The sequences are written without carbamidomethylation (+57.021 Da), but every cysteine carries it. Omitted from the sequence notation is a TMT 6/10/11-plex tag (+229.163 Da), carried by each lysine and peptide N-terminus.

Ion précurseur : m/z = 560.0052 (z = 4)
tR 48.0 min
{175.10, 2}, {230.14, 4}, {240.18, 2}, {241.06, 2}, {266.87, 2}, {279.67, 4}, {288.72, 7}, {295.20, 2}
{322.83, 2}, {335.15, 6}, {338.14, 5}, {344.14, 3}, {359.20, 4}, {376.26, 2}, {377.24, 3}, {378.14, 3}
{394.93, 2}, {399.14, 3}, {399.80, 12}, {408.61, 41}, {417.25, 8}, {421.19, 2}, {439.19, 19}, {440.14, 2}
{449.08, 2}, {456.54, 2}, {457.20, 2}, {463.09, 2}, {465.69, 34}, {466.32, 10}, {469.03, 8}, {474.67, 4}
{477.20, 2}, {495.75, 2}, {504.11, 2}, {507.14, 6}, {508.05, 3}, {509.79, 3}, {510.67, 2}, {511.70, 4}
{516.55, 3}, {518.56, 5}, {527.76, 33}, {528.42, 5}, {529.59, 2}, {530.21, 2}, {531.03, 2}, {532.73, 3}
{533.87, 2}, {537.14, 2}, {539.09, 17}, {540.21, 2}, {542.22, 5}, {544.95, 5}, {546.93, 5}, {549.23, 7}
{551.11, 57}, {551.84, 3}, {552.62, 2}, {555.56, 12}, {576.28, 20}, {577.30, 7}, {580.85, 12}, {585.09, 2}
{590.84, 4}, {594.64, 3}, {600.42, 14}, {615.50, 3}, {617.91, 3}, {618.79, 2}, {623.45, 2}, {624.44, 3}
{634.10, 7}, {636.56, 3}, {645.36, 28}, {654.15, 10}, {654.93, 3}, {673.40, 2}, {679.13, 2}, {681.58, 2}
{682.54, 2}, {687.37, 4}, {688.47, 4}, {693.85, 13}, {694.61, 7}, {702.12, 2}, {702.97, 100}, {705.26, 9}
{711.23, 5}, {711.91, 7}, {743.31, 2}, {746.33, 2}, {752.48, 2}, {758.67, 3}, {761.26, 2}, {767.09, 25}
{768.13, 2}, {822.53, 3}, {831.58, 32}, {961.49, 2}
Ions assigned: 338.14 (y_2), 439.19 (y_3), 576.28 (y_4), 705.26 (y_5), 417.25 (y_6²⁺), 539.09 (y_8²⁺), 654.15 (y_10²⁺), 711.91 (y_11²⁺), 530.21 (b_2), 408.61 (b_4²⁺), 465.69 (b_5²⁺), 580.85 (b_7²⁺), 702.97 (b_9²⁺), 767.09 (b_10²⁺), 831.58 (b_11²⁺), 600.42 (b_12³⁺), 421.19 (y_3-H2O), 693.85 (b_9-H2O²⁺), 469.03 (b_9³⁺ or y_11-H2O³⁺), 645.36 (b_8²⁺ or y_10-H2O²⁺), 555.56 (prec-H2O⁴⁺), 440.14 (y_3 iso1), 577.30 (y_4 iso1)
Peptide matches:
- YHREDTEEDQEHTYR: 99%
Modified residues: only the fixed ones
Chemical formula: C91[13C]4H138N27[15N]O35
Precursor error: -3.0 ppm
Intensity explained: 56%
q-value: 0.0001
Neutral mass: 2235.992 Da
Order not shown by the fragments: Y1-H2, R3-E4, T6-E7, E8-D9, Y14-R15

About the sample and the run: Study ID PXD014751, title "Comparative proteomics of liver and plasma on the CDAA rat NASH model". The sample was sourced from Rattus norvegicus. Conditions of this sample: strain: Han Wistar (RjHan:WI); time: 12 weeks on diet; diet: CDAA and CSAA animals mixed in one TMT plex. The digest was prepared with trypsin. Run on Orbitrap Fusion Lumos, fragmented with CID. MS2 resolution: low (0.5 m/z tolerance).